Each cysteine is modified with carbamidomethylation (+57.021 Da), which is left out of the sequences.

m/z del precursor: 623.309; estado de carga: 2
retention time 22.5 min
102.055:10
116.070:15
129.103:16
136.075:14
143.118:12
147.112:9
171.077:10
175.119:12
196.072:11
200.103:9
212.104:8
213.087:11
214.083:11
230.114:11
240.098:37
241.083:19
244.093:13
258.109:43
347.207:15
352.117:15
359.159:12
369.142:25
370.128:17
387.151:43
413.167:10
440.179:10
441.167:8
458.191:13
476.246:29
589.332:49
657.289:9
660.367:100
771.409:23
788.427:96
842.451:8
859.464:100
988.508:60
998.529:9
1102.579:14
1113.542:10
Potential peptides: {"[Acetyl]-TNEAQAIETAR": "99%"}
Modifications: acetylation on the N-terminus
Chemical formula: C50H84N16O21
Share of listed intensity explained: 82%
Neutral mass: 1244.603 Da
Assignments: {"y8": 859.464, "y6": 660.367, "y7": 788.427, "y9": 988.508, "y5": 589.332, "b3": 387.151, "b2": 258.109, "b2-H2O": 240.098, "y4": 476.246, "b3-H2O": 369.142, "y7-NH3": 771.409, "b2-NH3": 241.083, "b3-NH3": 370.128, "a1": 116.070, "y3": 347.207, "internal NE": 244.093, "b4": 458.191, "a3": 359.159, "y1": 175.119, "a2": 230.114, "imm. E": 102.055, "b4-H2O": 440.179, "b6": 657.289, "internal AQ": 200.103, "b4-NH3": 441.167}

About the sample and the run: The sample comes from Homo sapiens. Enzymatic digestion was performed using trypsin. The peptide ions were fragmented by HCD.